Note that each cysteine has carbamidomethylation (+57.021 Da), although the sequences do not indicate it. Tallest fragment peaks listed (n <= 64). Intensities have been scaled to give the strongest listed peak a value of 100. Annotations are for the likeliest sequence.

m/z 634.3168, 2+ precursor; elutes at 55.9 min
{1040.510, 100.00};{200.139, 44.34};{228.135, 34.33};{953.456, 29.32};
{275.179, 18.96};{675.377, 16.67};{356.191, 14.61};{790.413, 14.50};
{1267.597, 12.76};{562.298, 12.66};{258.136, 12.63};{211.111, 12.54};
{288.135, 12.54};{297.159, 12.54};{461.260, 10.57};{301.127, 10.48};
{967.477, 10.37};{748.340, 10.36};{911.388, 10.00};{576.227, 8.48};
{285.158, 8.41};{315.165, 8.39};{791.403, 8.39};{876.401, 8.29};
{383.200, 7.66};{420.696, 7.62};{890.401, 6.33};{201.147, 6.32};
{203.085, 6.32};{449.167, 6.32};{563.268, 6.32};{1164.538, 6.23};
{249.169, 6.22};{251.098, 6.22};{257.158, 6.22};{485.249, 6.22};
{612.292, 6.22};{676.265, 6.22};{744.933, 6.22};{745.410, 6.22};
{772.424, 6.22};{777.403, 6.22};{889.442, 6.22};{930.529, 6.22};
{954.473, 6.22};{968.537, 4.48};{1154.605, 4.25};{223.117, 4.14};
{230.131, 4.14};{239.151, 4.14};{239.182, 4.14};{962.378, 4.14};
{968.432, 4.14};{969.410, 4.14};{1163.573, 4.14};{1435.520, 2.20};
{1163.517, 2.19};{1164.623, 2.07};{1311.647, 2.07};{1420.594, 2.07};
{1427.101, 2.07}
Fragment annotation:
200.139 a2
211.111 b2-NH3
228.135 b2
257.158 y2-H2O
288.135 TW internal
297.159 b3-H2O
315.165 b3
562.298 y4
576.227 b5-NH3
675.377 y5
790.413 y6
953.456 y7
1040.510 y8
First choice: NLSYDLTWQK (99%)
PTMs: none; Chemical formula: C58H86N14O18; Monoisotopic mass: 1266.6245 Da; Mass error: -4.3 ppm; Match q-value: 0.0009; Residues the ladder does not order: N1-L2, T7-K10

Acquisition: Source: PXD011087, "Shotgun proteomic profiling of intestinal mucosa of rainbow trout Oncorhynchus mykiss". Taxon: Oncorhynchus mykiss. Sample conditions: material: posterior intestinal mucosa; treatment: mock exposure (sterile tryptic soya broth); time: 3 days post exposure; extract: FASP tryptic digest. The digesting enzyme was trypsin. Data acquired on TripleTOF 5600.